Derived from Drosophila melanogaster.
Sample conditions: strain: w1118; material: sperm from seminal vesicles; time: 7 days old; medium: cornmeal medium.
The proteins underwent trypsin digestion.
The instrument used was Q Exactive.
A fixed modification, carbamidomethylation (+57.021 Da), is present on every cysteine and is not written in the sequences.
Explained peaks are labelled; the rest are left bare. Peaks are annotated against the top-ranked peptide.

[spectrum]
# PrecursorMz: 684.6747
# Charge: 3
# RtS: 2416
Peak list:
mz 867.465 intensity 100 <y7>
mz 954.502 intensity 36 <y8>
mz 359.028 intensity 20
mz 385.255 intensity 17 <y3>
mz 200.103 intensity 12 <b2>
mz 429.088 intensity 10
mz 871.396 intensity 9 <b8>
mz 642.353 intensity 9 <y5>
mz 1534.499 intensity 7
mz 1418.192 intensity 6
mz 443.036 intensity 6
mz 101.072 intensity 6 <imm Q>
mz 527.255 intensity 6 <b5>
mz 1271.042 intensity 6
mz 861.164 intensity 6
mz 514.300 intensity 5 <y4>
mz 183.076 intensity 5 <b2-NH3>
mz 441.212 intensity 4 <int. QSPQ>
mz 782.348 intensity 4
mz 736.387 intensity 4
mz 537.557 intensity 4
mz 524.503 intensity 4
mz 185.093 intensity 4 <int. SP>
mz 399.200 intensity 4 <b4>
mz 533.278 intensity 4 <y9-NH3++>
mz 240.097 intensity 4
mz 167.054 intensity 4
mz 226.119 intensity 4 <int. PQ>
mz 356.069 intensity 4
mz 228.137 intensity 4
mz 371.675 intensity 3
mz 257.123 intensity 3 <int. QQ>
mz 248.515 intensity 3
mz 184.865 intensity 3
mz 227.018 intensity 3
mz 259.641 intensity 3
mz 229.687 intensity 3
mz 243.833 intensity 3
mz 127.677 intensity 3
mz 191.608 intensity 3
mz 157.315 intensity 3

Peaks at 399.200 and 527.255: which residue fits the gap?
The peaks are 128.055 apart, matching glutamine (Q) with residue mass 128.059.

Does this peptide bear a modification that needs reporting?
No modifications to list.

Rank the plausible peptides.
#1 AQAQQQSEVQSPQQEPLR: confident

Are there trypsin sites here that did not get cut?
No.